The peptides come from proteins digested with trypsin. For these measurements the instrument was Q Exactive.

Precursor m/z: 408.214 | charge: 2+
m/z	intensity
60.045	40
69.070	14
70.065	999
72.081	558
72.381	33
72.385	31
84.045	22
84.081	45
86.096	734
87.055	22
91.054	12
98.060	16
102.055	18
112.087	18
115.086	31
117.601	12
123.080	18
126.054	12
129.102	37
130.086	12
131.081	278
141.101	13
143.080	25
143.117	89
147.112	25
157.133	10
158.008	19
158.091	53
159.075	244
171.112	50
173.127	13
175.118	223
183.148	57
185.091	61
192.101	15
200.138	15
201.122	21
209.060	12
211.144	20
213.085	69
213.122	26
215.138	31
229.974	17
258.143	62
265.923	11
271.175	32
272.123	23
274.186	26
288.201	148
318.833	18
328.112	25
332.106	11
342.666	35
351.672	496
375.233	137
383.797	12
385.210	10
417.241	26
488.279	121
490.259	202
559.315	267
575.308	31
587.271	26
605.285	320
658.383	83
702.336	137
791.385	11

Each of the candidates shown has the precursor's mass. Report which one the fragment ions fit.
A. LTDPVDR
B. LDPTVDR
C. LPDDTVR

The peptide is LPDDTVR (C). How many b and y ions does each candidate match? 4 for A, 4 for B and 8 for C.

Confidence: 99%
Fragment assignments: 70.065 [imm(P)] | 72.081 [imm(V)] | 86.096 [imm(L/I)] | 112.087 [imm(R-NH3)] | 158.091 [y1-NH3] | 173.127 [int. TV-CO] | 175.118 [y1] | 183.148 [a2] | 185.091 [int. PD-CO] | 201.122 [int. TV] | 211.144 [b2] | 213.085 [int. PD] | 274.186 [y2] | 328.112 [int. PDD] | 332.106 [int. DDT] | 342.666 [y6-H2O++] | 351.672 [y6++] | 375.233 [y3] | 490.259 [y4] | 587.271 [y5-H2O] | 605.285 [y5] | 702.336 [y6]
Looks chimeric with: SAVAAELR, 2+, precursor 408.73. Ions: 159.075 [b2] | 258.143 [b3] | 288.201 [y2] | 417.241 [y3] | 488.279 [y4] | 559.315 [y5] | 658.383 [y6]